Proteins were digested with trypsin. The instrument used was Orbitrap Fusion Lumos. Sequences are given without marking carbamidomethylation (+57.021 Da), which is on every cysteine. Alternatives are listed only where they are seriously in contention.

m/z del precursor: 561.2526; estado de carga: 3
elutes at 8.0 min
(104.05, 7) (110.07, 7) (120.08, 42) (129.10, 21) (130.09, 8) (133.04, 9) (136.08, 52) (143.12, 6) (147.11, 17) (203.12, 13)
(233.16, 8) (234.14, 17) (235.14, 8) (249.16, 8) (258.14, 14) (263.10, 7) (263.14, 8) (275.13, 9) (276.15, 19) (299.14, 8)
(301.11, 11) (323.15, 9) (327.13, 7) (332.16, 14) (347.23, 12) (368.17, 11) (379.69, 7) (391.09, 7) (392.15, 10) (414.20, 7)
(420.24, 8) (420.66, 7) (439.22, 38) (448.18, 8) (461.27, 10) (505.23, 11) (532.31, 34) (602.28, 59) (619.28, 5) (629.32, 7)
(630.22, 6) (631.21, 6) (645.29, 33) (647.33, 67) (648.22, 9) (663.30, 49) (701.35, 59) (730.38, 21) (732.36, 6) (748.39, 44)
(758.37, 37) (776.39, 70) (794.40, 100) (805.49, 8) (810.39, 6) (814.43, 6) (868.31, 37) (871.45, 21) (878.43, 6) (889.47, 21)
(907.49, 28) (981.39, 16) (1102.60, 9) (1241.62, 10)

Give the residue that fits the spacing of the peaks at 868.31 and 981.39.
The gap equals 113.08 and corresponds to leucine or isoleucine (L/I), which has a residue mass of 113.08.

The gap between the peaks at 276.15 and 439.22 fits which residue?
For a gap of 163.07, the match is tyrosine (Y), with residue mass 163.06.

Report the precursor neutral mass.
Taking the proton mass 1.00728 off the m/z and then multiplying by 3 gives 1680.736 Da.

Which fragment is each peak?
147.11 is y1 +K; 276.15 is y2 +E; 439.22 is y3 +Y; 602.28 is y4 +Y; 701.35 is y5 +V; 814.43 is y6 +I; 871.45 is y7 +G; 391.09 is b3 +CDD; 868.31 is b7; 981.39 is b8 +I; 129.10 is y1-H2O; 130.09 is y1-NH3; 258.14 is y2-H2O; 630.22 is b5-H2O; 631.21 is b5-NH3; 133.04 is a1; 136.08 is immonium Y

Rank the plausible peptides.
CDDKEYGIVYYEK [firm]

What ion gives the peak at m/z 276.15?
You are looking at y2 at m/z 276.15, which corresponds to the last 2 residues (EK), charge 1+.

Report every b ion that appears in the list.
b3, b7 and b8.

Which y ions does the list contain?
y1, y2, y3, y4, y5, y6 and y7.

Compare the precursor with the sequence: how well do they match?
The error is +1.1 ppm, given a calculated m/z of 561.2520.